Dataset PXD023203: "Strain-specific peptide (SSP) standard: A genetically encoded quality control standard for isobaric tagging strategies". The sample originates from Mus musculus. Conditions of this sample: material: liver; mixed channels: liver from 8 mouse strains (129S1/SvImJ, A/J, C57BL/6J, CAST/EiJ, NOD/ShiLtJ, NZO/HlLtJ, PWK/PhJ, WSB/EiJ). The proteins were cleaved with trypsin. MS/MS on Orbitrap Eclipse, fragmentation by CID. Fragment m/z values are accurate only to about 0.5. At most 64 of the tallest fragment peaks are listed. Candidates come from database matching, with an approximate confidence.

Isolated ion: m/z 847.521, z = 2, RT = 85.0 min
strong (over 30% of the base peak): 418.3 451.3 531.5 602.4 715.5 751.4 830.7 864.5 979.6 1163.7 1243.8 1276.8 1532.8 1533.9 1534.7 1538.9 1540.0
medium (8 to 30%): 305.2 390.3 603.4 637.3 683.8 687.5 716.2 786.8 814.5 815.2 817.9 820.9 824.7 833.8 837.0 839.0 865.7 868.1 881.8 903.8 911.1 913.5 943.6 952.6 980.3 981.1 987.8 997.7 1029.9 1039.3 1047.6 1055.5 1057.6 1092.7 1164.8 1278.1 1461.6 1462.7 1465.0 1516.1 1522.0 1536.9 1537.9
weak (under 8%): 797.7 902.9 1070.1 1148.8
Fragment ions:
451.3 → y1 +K(tmtpro)
637.3 → y3 +GE
751.4 → y4 +N
864.5 → y5 +I
979.6 → y6 +D
1092.7 → y7 +I
1163.7 → y8 +A
1276.8 → y9 +I
418.3 → b1 +(tmtpro)-I
531.5 → b2 +I
602.4 → b3 +A
715.5 → b4 +I
830.7 → b5 +D
943.6 → b6 +I
1057.6 → b7 +N
1243.8 → b9 +GE
390.3 → a1
687.5 → a4
603.4 → b3 13C
1164.8 → y8 13C
Proposed peptide: (tmtpro)-IIAIDINGEK(tmtpro)
Certainty: high, 99%
Formula: C64[13C]14H134N14[15N]4O22
Explained intensity: 54%
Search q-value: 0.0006
Protein match: All-trans-retinol dehydrogenase [NAD(+)] ADH4 (Adh4, Q9QYY9)
Location: 224-233
Organism: Mus musculus
Neutral mass: 1693.027 Da